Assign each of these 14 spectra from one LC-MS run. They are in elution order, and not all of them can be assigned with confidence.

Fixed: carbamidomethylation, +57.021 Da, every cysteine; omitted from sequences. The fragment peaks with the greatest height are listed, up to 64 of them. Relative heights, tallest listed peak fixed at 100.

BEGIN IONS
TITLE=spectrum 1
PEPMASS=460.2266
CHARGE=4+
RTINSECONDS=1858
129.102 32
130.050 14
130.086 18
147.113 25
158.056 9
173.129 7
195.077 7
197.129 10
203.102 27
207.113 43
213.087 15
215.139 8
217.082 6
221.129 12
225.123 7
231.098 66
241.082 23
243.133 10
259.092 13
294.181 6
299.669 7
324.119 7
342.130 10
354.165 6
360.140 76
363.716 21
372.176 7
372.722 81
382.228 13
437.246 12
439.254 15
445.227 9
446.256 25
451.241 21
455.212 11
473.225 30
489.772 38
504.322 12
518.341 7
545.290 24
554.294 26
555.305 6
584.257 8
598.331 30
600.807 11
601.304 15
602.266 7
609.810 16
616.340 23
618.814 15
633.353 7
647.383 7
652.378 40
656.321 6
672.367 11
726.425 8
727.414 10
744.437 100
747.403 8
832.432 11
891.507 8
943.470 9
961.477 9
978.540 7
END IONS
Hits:
  TEELEEESFPERSKK	0.99
What each peak is:
mz,ion
129.10,y1-18
130.09,y1-17
147.11,y1
203.10,a2
213.09,b2-18
215.14,int. EL-28
217.08,int. ES
225.12,int. EL-18
231.10,b2
241.08,int. EE-18
243.13,int. EL
259.09,int. EE
342.13,b3-18
354.17,int. EEL-18
360.14,b3
363.72,y6-18^2
372.18,int. EEL
372.72,y6^2
437.25,y7-18^2
445.23,a4
446.26,y7^2
455.21,b4-18
473.23,b4
489.77,y8^2
518.34,y4
545.29,y9-18^2
554.29,y9^2
584.26,b5-18
598.33,int. PERSK
602.27,b5
609.81,y10-18^2
618.81,y10^2
647.38,y5
726.43,y6-18
727.41,y6-17
744.44,y6
891.51,y7
978.54,y8

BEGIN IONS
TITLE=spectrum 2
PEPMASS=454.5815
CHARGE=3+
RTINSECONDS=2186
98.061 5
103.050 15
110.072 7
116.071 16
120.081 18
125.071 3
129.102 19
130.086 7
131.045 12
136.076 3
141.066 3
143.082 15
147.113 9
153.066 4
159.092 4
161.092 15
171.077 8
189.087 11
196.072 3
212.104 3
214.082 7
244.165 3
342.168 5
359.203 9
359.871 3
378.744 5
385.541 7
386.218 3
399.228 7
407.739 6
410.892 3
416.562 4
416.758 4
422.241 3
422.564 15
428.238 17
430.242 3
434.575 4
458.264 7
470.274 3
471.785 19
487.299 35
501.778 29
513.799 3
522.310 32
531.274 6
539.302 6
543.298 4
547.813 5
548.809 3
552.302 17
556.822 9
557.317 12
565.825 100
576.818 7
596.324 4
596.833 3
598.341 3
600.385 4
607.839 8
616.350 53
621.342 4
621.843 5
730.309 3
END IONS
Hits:
  (carb)-STSTWRIPSRK	0.99
What each peak is:
mz,ion
103.05,a1
129.10,y1-18
130.09,y1-17
131.05,b1
147.11,y1
159.09,Imm-W
161.09,int. TS-28
171.08,int. TS-18
189.09,int. TS
214.08,b2-18
378.74,y6^2
470.27,y4-17
471.79,y7^2
487.30,y4
513.80,y8-17^2
522.31,y8^2
556.82,y9-18^2
557.32,y9-17^2
565.83,y9^2
600.39,y5
607.84,y10-17^2
616.35,y10^2

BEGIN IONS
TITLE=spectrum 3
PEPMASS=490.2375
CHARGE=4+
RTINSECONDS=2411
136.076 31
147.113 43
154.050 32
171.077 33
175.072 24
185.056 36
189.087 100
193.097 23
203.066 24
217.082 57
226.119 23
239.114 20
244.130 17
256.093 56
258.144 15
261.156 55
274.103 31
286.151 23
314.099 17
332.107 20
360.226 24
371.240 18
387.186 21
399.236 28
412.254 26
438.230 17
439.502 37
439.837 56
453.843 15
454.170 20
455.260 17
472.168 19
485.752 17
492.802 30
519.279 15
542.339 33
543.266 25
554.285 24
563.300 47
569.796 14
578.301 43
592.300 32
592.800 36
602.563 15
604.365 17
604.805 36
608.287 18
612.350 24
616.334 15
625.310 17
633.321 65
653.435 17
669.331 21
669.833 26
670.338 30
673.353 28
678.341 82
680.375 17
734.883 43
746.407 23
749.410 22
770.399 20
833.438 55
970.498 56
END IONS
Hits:
  SEDSALFTHHSLGSEVNK	0.99
What each peak is:
mz,ion
147.11,y1
175.07,int. DS-28
185.06,int. DS-18
189.09,a2
203.07,int. DS
217.08,b2
239.11,int. TH
244.13,y2-17
256.09,int. DSA-18
258.14,int. SLG
261.16,y2
274.10,int. DSA
314.10,b3-18
332.11,b3
360.23,y3
387.19,int. DSAL
472.17,b5-18
485.75,y9^2
554.29,y10^2
604.81,y11^2
633.32,y6
669.33,y12-18^2
669.83,y12-17^2
670.34,y12-17^2 M+1
678.34,y12^2
734.88,y13^2
746.41,y7
770.40,y14^2
833.44,y8
970.50,y9

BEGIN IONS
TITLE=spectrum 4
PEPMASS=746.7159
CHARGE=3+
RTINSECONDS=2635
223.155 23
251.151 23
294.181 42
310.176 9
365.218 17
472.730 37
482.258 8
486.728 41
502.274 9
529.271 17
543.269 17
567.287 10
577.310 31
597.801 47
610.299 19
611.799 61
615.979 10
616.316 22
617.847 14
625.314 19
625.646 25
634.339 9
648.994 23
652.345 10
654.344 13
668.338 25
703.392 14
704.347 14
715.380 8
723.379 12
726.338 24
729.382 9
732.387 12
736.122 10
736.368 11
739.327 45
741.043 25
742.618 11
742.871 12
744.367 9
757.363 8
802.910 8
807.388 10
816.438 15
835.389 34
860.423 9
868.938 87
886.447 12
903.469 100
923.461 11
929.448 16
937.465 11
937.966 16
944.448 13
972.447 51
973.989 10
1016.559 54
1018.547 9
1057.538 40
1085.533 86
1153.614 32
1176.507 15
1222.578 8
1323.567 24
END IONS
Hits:
  (pyro)-QGLERHMHIHISTVNHAFK	0.99
What each peak is:
mz,ion
223.16,int. HI-28
251.15,int. HI
294.18,y2
365.22,y3
486.73,b8^2
502.27,y4
543.27,b9^2
567.29,b5
577.31,y10^2
611.80,b10^2
616.32,y5
668.34,b11^2
704.35,b6
741.04,parent-17^3
802.91,b14-18^2
807.39,a7
816.44,y7
835.39,b7
860.42,b15-17^2
868.94,b15^2
886.45,y8-17
903.47,y8
937.47,b16^2
937.97,b16^2 M+1
944.45,a8
972.45,b8
1016.56,y9
1057.54,a9
1085.53,b9
1153.61,y10

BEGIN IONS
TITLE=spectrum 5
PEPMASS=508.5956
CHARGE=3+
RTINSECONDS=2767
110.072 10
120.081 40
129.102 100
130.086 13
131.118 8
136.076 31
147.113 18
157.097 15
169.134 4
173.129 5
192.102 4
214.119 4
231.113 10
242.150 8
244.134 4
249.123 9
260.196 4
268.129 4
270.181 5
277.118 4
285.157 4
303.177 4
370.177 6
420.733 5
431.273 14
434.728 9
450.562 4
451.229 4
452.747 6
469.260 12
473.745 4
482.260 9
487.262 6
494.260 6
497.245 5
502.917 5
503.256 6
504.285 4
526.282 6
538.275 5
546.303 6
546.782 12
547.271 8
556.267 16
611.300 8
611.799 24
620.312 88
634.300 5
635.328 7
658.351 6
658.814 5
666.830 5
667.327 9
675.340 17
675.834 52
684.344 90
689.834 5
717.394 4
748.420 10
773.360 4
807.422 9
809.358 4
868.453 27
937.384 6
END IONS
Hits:
  (carb)-IQFERNFDRQK	0.99
What each peak is:
mz,ion
120.08,Imm-F
129.10,a1
130.09,y1-17
147.11,y1
157.10,b1
249.12,int. FE-28
268.13,b2-17
277.12,int. FE
285.16,b2
431.27,y3
473.75,y7-17^2
482.26,y7^2
502.92,parent-17^3
503.26,parent-17^3 M+1
546.30,y4
546.78,y8^2
611.80,y9-17^2
620.31,y9^2
675.34,y10-18^2
675.83,y10-17^2
684.34,y10^2

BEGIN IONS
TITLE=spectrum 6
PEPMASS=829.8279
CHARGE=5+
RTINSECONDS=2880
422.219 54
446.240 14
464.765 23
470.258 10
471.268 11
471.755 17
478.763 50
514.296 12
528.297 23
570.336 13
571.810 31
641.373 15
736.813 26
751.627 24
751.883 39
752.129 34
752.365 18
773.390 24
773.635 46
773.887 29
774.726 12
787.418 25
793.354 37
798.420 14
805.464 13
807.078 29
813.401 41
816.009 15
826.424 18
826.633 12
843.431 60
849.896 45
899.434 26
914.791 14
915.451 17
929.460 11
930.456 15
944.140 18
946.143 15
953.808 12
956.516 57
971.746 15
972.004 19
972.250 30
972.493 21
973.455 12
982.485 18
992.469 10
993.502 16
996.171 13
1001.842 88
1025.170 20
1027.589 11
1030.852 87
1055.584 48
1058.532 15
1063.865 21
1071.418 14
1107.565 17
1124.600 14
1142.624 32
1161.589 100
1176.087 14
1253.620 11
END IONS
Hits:
  RKGEVASDLVSPANQELHVEKPLPRSSEEWRGSVDDK	0.90
What each peak is:
mz,ion
422.22,b8^2
471.27,b4
478.76,b9^2
528.30,b10^2
570.34,b5
571.81,b11^2
641.37,b6
826.42,parent-17^5
843.43,b8
929.46,y16^2
956.52,b9
993.50,y17^2
1001.84,y26^3
1027.59,a10
1030.85,y27^3
1055.58,b10
1063.87,y28^3
1107.57,y19^2
1124.60,b11-18
1142.62,b11
1176.09,y20^2

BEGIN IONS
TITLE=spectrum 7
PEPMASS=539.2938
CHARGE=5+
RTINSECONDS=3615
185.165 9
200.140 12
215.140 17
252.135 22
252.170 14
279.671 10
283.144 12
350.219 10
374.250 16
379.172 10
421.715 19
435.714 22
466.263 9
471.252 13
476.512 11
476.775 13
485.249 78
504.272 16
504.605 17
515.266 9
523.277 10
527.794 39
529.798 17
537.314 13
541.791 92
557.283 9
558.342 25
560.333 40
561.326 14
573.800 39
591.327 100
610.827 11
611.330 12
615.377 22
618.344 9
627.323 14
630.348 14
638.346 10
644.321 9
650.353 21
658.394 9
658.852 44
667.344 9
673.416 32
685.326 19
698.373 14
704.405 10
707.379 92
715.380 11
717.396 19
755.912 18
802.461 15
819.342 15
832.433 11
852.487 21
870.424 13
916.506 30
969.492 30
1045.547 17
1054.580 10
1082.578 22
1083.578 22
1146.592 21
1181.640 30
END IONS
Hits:
  IVHDYRQGIVPPGLTENELWRAK selected as M+1	0.90
What each peak is:
mz,ion
185.17,a2
200.14,y2-18
215.14,int. LT
252.14,int. PPG
350.22,b3
374.25,y3
485.25,b8^2
504.27,y13^3
504.61,y13^3 M+1
523.28,y8^2
541.79,b9^2
560.33,y4
573.80,y9^2
591.33,b10^2
630.35,y10^2
658.85,y11^2
673.42,y5
698.37,y12-18^2
707.38,y12^2
755.91,y13^2
802.46,y6
916.51,y7
969.49,b8
1045.55,y8
1054.58,a9
1082.58,b9
1083.58,b9 M+1
1146.59,y9
1181.64,b10

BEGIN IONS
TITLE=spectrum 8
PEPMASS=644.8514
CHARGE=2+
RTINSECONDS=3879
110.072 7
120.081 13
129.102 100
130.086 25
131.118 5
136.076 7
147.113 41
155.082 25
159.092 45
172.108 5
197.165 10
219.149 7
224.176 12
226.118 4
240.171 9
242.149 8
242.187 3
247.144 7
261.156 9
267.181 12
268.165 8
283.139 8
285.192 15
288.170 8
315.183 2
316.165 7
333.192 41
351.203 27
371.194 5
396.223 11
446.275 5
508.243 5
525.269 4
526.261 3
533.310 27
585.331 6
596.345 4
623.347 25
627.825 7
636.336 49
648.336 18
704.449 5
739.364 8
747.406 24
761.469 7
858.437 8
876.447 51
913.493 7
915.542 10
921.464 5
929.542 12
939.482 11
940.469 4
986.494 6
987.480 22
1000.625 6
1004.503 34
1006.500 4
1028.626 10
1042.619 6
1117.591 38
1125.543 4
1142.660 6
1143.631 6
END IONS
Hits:
  (carb)-KLQEVDSLWK	0.99
What each peak is:
mz,ion
129.10,y1-18
130.09,y1-17
147.11,y1
159.09,Imm-W
172.11,b1
242.15,int. LQ
267.18,b2-18
268.17,b2-17
285.19,b2
315.18,y2-18
316.17,y2-17
333.19,y2
371.19,int. LQE
396.22,b3-17
446.28,y3
525.27,b4-17
533.31,y4
623.35,b5-18
636.34,parent-17^2
648.34,y5
739.36,b6-17
747.41,y6
858.44,y7-18
876.45,y7
939.48,b8-17
986.49,y8-18
987.48,y8-17
1004.50,y8
1117.59,y9

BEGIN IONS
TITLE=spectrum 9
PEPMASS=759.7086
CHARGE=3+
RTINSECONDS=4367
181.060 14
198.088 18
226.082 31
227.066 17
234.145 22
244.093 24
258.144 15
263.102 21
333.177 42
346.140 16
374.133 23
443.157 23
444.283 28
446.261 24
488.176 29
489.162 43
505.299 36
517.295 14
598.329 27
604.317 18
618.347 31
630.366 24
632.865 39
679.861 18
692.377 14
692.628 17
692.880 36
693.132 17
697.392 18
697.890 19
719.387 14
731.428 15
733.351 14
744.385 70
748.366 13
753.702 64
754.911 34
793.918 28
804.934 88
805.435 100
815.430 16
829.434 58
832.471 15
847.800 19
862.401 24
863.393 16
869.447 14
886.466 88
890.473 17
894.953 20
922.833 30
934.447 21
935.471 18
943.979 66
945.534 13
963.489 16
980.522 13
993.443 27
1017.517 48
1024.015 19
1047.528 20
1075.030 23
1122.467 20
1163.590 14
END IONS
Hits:
  QDFDYTNEYRLTITALGEK	0.99
What each peak is:
mz,ion
226.08,b2-18
227.07,b2-17
244.09,b2
258.14,y2-18
263.10,int. DF
333.18,y3
374.13,b3-17
446.26,y4
488.18,b4-18
489.16,b4-17
517.30,y5
618.35,y6
632.87,y11^2
697.39,y12^2
697.89,y12^2 M+1
731.43,y7
753.70,parent-18^3
804.93,y14^2
805.44,y14^2 M+1
832.47,y8
886.47,y15^2
935.47,y16-17^2
943.98,y16^2
1017.52,y17^2
1075.03,y18^2

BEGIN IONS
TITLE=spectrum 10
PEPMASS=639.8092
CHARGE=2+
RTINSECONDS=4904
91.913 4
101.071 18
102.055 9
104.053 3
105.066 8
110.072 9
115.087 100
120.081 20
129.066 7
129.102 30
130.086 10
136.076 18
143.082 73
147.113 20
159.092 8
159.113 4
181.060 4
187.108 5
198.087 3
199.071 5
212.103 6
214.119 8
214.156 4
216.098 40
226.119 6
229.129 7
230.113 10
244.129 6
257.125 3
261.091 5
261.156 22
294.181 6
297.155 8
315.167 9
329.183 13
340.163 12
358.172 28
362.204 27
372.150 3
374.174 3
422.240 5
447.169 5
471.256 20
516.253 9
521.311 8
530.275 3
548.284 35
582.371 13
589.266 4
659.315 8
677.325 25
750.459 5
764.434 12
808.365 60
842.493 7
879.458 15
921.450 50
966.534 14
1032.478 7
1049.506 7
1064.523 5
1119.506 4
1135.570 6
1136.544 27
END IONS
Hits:
  (carb)-VSQLMEWTNK	0.99
What each peak is:
mz,ion
101.07,Imm-Q
102.06,Imm-E
104.05,Imm-M
115.09,a1
129.10,y1-18
130.09,y1-17
143.08,b1
147.11,y1
159.09,Imm-W
198.09,int. SQ-18
212.10,b2-18
216.10,int. SQ
230.11,b2
244.13,y2-17
261.09,int. ME
261.16,y2
329.18,int. SQL
340.16,b3-18
358.17,b3
362.20,y3
374.17,int. LME
447.17,int. MEW
471.26,b4
516.25,y8-18^2
530.28,y4-18
548.28,y4
659.32,y5-18
677.33,y5
808.37,y6
921.45,y7
1032.48,y8-17
1049.51,y8
1119.51,y9-17
1136.54,y9

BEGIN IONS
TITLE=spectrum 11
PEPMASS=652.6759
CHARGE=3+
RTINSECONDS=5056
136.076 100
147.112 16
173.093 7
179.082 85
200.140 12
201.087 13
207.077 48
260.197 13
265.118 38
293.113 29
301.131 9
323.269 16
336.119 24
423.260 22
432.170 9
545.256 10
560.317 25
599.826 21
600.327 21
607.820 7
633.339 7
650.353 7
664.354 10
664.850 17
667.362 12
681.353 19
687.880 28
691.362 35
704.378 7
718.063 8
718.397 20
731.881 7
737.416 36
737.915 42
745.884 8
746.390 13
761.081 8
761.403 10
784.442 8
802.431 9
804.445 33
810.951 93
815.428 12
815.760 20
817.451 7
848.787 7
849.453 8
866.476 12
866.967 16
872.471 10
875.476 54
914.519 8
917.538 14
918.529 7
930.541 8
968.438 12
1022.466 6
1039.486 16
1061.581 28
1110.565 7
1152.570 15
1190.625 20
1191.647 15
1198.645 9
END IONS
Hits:
  (carb)-YEFVTREALLMHYLK	0.99
What each peak is:
mz,ion
136.08,Imm-Y
147.11,y1
173.09,int. EA-28
179.08,a1
201.09,int. EA
207.08,b1
260.20,y2
301.13,int. HY
336.12,b2
423.26,y3
432.17,int. MHY
545.26,int. LMHY
560.32,y4
687.88,y11^2
691.36,y5
737.42,y12^2
737.92,y12^2 M+1
802.43,y13-17^2
804.45,y6
810.95,y13^2
866.97,y14-17^2
875.48,y14^2
1022.47,b8-17
1039.49,b8
1152.57,b9

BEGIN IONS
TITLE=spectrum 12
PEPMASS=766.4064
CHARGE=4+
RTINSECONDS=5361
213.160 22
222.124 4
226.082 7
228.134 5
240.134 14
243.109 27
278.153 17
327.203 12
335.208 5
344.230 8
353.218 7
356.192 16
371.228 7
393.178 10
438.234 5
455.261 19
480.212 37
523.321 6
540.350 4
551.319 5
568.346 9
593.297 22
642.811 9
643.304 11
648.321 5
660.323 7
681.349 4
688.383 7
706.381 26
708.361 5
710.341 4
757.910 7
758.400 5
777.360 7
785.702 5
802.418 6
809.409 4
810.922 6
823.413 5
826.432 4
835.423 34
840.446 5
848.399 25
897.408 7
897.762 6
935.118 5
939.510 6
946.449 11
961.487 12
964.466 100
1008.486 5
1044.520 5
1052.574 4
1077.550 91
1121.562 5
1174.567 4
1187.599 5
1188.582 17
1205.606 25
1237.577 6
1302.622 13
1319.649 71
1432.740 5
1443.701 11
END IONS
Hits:
  ESLAGNKPAN(deam)AVLHKVLNQLEELLSDMK	0.40
  ESLAGN(deam)KPANAVLHKVLNQLEELLSDMK	0.40
  ESLAGNKPANAVLHKVLNQLEELLSDMK selected as M+1	0.05
What each peak is under the best match:
mz,ion
213.16,int. VL
228.13,int. LN
243.11,int. NQ
278.15,y2
327.20,int. VLN
356.19,int. LNQ
393.18,y3
455.26,int. VLNQ
480.21,y4
593.30,y5
660.32,y11^2
706.38,y6
708.36,y12-17^2
835.42,y7
946.45,y8-18
964.47,y8
1077.55,y9
1187.60,y10-18
1188.58,y10-17
1205.61,y10
1302.62,y11-17
1319.65,y11
1432.74,y12

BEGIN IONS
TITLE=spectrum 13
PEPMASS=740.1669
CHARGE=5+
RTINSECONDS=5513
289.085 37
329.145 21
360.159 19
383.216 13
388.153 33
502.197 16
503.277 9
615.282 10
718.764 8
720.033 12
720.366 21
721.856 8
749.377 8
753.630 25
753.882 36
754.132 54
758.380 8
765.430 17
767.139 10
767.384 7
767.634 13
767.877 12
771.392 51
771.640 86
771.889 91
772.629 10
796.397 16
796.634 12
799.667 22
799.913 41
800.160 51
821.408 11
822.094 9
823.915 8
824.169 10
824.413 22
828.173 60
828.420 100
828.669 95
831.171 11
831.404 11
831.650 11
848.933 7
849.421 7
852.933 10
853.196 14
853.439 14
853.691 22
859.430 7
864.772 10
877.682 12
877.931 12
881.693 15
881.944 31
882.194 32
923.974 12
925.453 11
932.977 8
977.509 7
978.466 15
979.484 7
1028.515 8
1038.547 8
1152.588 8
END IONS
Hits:
  (ac)-MDVNIAPLRAWDDFFPGSDRFARPDFRDISK	0.90
What each peak is:
mz,ion
289.09,b2
360.16,a3
383.22,y6^2
388.15,b3
502.20,b4
503.28,y12^3
615.28,b5
720.03,y18^3
720.37,y18^3 M+1
758.38,y19^3
765.43,y6
923.97,y16-17^2
977.51,y8

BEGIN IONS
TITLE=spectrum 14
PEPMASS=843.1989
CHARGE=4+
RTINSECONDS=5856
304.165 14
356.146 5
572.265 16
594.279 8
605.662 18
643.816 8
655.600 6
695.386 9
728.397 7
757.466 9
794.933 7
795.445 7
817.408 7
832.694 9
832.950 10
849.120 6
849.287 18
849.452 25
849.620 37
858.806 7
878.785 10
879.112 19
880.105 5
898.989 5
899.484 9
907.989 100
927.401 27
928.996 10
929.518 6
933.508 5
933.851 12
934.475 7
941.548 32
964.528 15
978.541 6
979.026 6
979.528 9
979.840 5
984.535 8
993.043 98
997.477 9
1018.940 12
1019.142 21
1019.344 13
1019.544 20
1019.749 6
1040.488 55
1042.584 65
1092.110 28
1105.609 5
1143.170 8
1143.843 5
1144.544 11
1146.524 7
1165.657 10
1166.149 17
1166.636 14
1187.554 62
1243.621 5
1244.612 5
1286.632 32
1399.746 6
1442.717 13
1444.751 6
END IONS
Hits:
  (carb)-FLMHPEELFVVGLPEGISLRRPNCFGIAK	0.90
What each peak is:
mz,ion
304.17,b2
356.15,int. PEE
572.27,b4
594.28,b9^2
605.66,y16^3
643.82,b10^2
695.39,y19^3
794.93,y14^2
898.99,y16-18^2
899.48,y16-17^2
907.99,y16^2
927.40,b7
933.51,y25^3
964.53,y17^2
984.54,y18-17^2
993.04,y18^2
1040.49,b8
1042.58,y19^2
1092.11,y20^2
1165.66,y21^2
1166.15,y21^2 M+1
1187.55,b9
1286.63,b10
1399.75,y25^2
1442.72,b12

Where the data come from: The origin of the sample is Homo sapiens. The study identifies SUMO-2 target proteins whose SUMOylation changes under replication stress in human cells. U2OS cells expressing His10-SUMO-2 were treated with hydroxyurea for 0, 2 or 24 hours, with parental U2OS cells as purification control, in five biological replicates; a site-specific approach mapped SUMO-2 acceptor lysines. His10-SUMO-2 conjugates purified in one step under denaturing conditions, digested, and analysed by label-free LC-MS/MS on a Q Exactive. Conditions of this sample: strain: U2OS; treatment: hydroxyurea; time: 24 h; extract: His10-SUMO-2 conjugate purification (denaturing). Digestion enzyme: trypsin. The data were collected using HCD fragmentation.